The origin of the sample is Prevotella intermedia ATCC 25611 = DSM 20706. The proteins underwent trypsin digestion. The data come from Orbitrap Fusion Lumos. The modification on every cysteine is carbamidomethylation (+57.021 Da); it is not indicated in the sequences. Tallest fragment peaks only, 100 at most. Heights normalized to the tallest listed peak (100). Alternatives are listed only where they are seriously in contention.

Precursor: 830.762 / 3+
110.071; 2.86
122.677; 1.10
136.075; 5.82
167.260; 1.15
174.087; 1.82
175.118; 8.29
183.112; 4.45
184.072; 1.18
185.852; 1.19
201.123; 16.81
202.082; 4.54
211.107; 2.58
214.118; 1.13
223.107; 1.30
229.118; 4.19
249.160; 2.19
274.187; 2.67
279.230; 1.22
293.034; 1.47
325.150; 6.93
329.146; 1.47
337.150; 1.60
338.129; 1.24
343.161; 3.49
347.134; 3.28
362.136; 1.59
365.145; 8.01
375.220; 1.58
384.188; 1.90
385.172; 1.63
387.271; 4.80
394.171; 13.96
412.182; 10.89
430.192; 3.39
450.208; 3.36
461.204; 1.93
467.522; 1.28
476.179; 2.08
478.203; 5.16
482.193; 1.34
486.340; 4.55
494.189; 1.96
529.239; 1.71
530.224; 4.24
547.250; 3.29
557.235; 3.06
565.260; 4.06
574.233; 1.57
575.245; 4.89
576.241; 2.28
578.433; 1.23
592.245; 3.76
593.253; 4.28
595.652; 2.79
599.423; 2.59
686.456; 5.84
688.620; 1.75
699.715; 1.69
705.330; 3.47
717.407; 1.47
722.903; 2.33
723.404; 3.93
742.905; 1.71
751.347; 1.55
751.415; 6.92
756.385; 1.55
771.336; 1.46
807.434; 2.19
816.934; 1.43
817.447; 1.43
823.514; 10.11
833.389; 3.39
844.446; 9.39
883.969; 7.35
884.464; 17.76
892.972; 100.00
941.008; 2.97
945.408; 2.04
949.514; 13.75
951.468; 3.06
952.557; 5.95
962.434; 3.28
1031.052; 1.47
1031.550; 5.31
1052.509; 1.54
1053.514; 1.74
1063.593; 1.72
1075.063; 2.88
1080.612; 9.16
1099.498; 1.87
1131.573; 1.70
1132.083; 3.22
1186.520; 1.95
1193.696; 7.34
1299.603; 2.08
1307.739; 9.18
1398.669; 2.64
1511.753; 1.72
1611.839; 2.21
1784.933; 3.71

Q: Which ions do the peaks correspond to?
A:
y1 +R: 175.118
y2 +V: 274.187
y3 +L: 387.271
y4 +V: 486.340
y5 +I: 599.423
y6 +S: 686.456
y7 +H: 823.514
y8 +E: 952.557
y9 +Q: 1080.612
y10 +L: 1193.696
y11 +N: 1307.739
y12^2+ +H: 722.903
y13^2+ +G: 751.415
y15^2+ +GE: 844.446
y16 +P: 1784.933
y16^2+: 892.972
y17^2+ +I: 949.514
y18^2+ +Y: 1031.052
y20^2+ +NS: 1131.573
b2 +EV: 229.118
b3 +N: 343.161
b4 +S: 430.192
b5 +Y: 593.253
b19^2+: 1052.509
y9-NH3: 1063.593
y13-NH3^2+: 742.905
y16-H2O^2+: 883.969
y16-NH3^2+: 884.464
y17-NH3^2+: 941.008
b2-H2O: 211.107
b3-H2O: 325.150
b4-H2O: 412.182
b5-H2O: 575.245
a2: 201.123
a5: 565.260
int. NS-CO: 174.087
int. NS-H2O: 184.072
int. NS: 202.082
int. VN: 214.118
int. NSY-H2O: 347.134
int. NSY: 365.145
int. PGEGH: 478.203
int. PGEGHN: 592.245
imm. H: 110.071
imm. Y: 136.075
y12^2+ isotope: 723.404
y20^2+ isotope: 1132.083

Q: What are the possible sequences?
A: EVNSYIPGEGHNLQEHSIVLVR
How sure: 99%
Other contenders: none close

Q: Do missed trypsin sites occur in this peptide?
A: There are none.

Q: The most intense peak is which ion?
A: The signal at m/z 892.972 is annotated y16^2+: the last 16 residues (PGEGHNLQEHSIVLVR), charge 2+.

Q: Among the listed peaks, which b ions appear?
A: b2, b3, b4, b5 and b19.

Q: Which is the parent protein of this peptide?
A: Small ribosomal subunit protein uS12 (rpsL, A0A0H5B2T7), residues 62 to 83.